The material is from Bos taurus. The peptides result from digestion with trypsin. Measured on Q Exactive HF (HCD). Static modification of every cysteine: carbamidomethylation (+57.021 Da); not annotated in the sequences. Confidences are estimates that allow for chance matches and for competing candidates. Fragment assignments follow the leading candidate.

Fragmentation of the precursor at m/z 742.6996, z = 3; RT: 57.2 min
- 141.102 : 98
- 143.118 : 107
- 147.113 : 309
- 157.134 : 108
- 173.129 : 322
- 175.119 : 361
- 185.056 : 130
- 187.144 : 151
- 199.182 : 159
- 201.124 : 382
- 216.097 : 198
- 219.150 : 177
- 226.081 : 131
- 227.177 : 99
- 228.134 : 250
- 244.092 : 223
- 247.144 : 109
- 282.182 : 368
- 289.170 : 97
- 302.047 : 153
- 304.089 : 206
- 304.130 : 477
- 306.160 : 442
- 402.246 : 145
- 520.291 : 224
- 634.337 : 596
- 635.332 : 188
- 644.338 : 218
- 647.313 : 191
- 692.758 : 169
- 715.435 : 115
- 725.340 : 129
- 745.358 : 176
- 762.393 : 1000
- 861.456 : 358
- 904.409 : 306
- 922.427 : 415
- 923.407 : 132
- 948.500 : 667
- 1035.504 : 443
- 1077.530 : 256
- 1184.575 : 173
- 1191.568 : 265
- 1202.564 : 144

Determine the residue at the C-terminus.
Arginine (R)

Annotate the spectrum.
175.119: y1 +R; 306.160: y2 +M; 520.291: y4 +TI; 634.337: y5 +N; 762.393: y6 +Q; 861.456: y7 +V; 948.500: y8 +S; 1077.530: y9 +E; 1191.568: y10 +N; 647.313: b5; 922.427: b8 +SST; 1035.504: b9 +L; 904.409: b16^2; 745.358: y6-NH3; 216.097: NT internal; 226.081: NE-H2O internal; 228.134: LN internal; 244.092: NE internal

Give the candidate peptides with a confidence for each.
VREFDSSTLNESVQNTIMR, 0.99

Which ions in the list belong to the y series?
y1, y2, y4, y5, y6, y7, y8, y9 and y10.